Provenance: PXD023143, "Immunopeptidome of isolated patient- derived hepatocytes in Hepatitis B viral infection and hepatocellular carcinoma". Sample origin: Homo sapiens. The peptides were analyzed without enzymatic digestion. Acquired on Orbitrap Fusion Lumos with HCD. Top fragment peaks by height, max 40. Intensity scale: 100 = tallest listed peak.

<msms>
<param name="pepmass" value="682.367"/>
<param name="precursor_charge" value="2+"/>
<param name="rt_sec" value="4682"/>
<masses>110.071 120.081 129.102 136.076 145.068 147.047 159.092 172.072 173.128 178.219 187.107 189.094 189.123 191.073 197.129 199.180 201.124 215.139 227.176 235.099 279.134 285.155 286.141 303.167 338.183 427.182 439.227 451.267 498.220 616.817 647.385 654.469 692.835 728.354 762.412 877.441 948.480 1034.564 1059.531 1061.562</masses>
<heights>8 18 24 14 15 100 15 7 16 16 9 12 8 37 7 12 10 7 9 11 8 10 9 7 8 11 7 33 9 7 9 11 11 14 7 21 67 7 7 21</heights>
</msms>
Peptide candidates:
* HSLLPVDDAINGL, confident, 99%
Chemical formula: C60H98N16O20
Monoisotopic mass: 1362.7143 Da
Matched intensity: 38%
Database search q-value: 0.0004
Protein: Isovaleryl-CoA dehydrogenase, mitochondrial (IVD, P26440)
Location: 33-45
Protein's organism: Homo sapiens
Observed mass: 1362.719 Da
Peak labels:
110.071,immonium H
189.123,y2
285.155,y3-18
286.141,y3-17
303.167,y3
338.183,b3
427.182,int(PVDD)
439.227,b8^2+
451.267,b4
498.220,int(PVDDA)
616.817,b12^2+
647.385,b6
762.412,b7
877.441,b8
948.480,b9
1061.562,b10